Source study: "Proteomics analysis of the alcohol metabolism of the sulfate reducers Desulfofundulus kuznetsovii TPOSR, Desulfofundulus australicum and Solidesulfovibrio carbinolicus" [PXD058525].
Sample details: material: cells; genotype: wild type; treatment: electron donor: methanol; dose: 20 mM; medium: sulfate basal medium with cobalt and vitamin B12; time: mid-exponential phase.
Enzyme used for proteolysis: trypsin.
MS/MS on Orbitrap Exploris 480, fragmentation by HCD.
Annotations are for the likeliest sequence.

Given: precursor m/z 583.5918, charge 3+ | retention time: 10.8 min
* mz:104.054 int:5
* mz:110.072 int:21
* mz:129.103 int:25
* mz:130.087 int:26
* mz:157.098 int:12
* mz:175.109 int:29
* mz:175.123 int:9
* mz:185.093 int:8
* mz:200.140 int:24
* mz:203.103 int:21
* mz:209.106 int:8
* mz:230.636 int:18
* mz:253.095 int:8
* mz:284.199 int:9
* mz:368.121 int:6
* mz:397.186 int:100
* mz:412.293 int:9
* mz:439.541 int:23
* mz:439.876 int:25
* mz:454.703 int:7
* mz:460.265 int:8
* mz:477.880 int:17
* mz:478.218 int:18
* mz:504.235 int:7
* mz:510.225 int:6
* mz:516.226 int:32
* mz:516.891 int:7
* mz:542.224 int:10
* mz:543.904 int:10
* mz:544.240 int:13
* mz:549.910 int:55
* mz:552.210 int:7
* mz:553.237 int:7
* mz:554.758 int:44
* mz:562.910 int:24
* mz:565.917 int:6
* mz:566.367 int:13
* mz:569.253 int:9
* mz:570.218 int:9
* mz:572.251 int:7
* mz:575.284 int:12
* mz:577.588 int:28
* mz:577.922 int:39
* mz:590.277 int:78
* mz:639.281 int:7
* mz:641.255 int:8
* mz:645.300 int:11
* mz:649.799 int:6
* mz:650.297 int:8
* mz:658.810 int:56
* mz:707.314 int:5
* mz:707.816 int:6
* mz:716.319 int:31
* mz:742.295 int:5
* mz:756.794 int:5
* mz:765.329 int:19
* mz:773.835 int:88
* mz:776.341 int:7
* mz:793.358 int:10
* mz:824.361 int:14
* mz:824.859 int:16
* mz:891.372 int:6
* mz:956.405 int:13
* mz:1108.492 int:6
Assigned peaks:
imm M 104.054
imm H 110.072
a2 175.109
b2-H2O 185.093
b2 203.103
internal HA 209.106
y3^2 230.636
internal DH 253.095
internal DDH 368.121
y6^2 397.186
y7^2 454.703
y3 460.265
y12^3 477.880
y12^3+i 478.218
y8^2 504.235
y13^3 516.226
a5 542.224
y14^3 549.910
b5-H2O 552.210
y9^2 554.758
b5 570.218
parent-H2O^3 577.588
parent-H2O^3+i 577.922
y10^2 590.277
b6 641.255
y5-NH3 645.300
y11-H2O^2 649.799
y11-NH3^2 650.297
y11^2 658.810
y12-H2O^2 707.314
y12-H2O^2+i 707.816
y12^2 716.319
y13^2 773.835
y6-NH3 776.341
y6 793.358
y14^2 824.361
y14^2+i 824.859
y7-NH3 891.372
b9 956.405
Candidate: TTDDHATVDMSDRER
P(correct): 0.99
Mods: none
Formula: C67H109N23O30S
Error: +6.0 ppm
Share of listed intensity explained: 73%
Protein: 5'-deoxynucleotidase (C3Y92_02985, A0A4P6HK82)
Observed mass: 1747.754 Da